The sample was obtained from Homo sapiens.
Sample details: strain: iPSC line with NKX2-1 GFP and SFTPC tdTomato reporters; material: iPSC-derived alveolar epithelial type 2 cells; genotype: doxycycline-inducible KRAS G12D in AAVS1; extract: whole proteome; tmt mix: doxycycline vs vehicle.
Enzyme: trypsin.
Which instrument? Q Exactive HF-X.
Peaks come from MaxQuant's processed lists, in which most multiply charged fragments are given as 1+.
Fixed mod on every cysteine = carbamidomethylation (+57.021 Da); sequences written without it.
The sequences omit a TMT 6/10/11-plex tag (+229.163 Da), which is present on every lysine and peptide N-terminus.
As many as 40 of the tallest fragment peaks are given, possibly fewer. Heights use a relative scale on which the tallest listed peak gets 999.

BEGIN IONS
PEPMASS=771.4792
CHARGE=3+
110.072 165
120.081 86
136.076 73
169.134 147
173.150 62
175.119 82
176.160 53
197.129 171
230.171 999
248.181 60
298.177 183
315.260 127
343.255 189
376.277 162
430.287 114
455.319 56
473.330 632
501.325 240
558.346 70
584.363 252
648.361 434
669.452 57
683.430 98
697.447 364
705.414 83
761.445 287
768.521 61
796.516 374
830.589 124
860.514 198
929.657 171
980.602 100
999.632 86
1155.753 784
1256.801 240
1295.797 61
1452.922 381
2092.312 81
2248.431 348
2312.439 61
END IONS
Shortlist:
- LSAM(ox)LVPVTPEVKPK: very strong
Modifications: oxidation on M4; Chemical formula: C98[13C]12H189N20[15N]3O27S; Monoisotopic mass: 2311.4158 Da; Precursor mass error: +0.0 ppm; Source protein: High mobility group nucleosome-binding domain-containing protein 5 (HMGN5, P82970); Position in protein: 23-37; Observed mass: 2311.416 Da; Order not fixed by the main ion series: P7-V8, P10-E11
Fragment matches: y1+ at 376.277, y2+ at 473.330, y3+ at 830.589, y4+ at 929.657, y6+ at 1155.753, y7+ at 1256.801, y9+ at 1452.922, b1+ at 343.255, b2+ at 430.287, b3+ at 501.325, b4+ at 648.361, b5+ at 761.445, b6+ at 860.514, y2-H2O+ at 455.319, b4-CH4SO+ at 584.363, b5-CH4SO+ at 697.447, b6-CH4SO+ at 796.516, a1+ at 315.260, parent+ at 2312.439, int. VP-CO at 169.134, int. VP at 197.129, int. PVT at 298.177, int. PEVK at 683.430, intact tag at 230.171